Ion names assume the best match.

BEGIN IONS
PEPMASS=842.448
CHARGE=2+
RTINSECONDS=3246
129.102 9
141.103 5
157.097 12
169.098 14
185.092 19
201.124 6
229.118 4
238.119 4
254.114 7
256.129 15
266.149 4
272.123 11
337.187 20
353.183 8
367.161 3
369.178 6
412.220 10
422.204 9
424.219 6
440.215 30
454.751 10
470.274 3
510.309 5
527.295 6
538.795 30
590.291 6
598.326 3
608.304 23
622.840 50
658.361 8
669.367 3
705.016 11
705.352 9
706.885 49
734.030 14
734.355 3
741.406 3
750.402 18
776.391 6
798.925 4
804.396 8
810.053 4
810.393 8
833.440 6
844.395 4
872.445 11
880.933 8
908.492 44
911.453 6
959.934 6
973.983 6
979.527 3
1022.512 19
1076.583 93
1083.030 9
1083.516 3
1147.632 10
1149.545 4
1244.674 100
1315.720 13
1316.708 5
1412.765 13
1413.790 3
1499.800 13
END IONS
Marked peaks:
470.274  y4
527.295  y5
598.326  y6
669.367  y7
908.492  y10
454.751  y10++
979.527  y11
1076.583  y12
538.795  y12++
1147.632  y13
1244.674  y14
622.840  y14++
1315.720  y15
658.361  y15++
1412.765  y16
706.885  y16++
1499.800  y17
750.402  y17++
798.925  y18++
185.092  b2
272.123  b3
369.178  b4
440.215  b5
608.304  b7
705.352  b8
776.391  b9
741.406  y17-H2O++
254.114  b3-H2O
422.204  b5-H2O
590.291  b7-H2O
157.097  a2
412.220  a5
833.440  precursor-H2O++
141.103  PA-CO internal
169.098  PA internal
238.119  SPA-H2O internal
256.129  SPA internal
266.149  PAP internal
337.187  PAPA internal
353.183  PSPA internal
Putative peptide: SPSPAPAPAPAAAAGPPTR [confident, 99%]
Modified residues: none | Molecular formula: C74H118N22O23 | Monoisotopic mass: 1682.8740 Da | From protein: Splicing factor, arginine/serine-rich 19 (SCAF1, Q9H7N4) | Position in protein: 498-516 | Taxon: Homo sapiens | Precursor neutral mass: 1682.881 Da

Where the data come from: Taxon: Homo sapiens. Conditions of this sample: strain: HEK293T; material: cells. Protein cleavage by trypsin. MS/MS fragmentation: HCD.